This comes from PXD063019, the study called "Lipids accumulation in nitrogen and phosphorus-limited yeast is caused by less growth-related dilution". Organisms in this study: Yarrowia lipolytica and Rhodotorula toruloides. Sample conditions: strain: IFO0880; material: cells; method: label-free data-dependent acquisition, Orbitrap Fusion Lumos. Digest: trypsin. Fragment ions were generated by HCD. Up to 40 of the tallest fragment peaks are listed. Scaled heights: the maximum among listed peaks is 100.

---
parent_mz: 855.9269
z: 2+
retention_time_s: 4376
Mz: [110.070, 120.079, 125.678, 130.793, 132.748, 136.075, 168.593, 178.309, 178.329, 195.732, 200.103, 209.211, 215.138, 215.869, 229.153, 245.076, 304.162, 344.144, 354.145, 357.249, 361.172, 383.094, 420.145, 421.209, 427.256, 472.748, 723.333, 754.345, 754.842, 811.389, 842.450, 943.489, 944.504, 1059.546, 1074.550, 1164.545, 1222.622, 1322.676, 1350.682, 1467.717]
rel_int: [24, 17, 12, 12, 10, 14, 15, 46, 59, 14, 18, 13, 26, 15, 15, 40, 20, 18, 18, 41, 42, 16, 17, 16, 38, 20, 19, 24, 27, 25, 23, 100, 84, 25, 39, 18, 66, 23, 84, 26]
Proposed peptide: GPFRPIDYLYQPSSA
Certainty: 90%
Could also be: n/a
Modifications: none
Monoisotopic mass: 1709.8413 Da
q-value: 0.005
Neutral mass: 1709.839 Da
Order not shown by the fragments: G1-L9, P12-S14
Peak labels: 361.17 y4+ | 1059.55 b9+ | 1222.62 b10+ +Y | 1350.68 b11+ +Q | 811.39 b14++ +PSS | 120.08 immonium F | 136.08 immonium Y